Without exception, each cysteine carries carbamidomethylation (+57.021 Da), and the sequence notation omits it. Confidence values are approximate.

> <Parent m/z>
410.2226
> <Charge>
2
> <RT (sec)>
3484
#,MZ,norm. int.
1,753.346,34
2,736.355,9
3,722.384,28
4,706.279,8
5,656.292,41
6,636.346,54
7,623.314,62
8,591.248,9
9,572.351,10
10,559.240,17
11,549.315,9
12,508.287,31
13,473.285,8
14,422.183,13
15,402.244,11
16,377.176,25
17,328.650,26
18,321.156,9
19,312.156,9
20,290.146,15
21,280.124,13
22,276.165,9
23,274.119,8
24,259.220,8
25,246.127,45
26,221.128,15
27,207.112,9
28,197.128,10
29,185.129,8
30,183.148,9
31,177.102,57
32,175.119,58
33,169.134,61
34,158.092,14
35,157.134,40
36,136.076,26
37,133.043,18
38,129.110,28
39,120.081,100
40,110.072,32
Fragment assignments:
- 136.076: immonium Y
- 158.092: y1-NH3
- 169.134: a2
- 175.119: y1
- 197.128: b2
- 312.156: b3
- 321.156: y2-NH3
- 508.287: y4
- 623.314: y5
- 722.384: y6
Best hit: PVDVAYR [95%]
Modifications: none
Chemical formula: C37H58N10O11
Error: +2.4 ppm
Matched intensity: 31%
Order not shown by the fragments: V4-Y6

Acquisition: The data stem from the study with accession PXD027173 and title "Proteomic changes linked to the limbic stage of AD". Source organism: Homo sapiens. Sample details: material: brain tissue, entorhinal cortex; clinical group: Alzheimer's disease (Braak stage III-IV); extract: NAS-d3 chemical acetylation, unenriched peptides (global proteome and acetylome). The proteins had been digested by trypsin. Fragmentation: HCD; instrument: Q Exactive HF.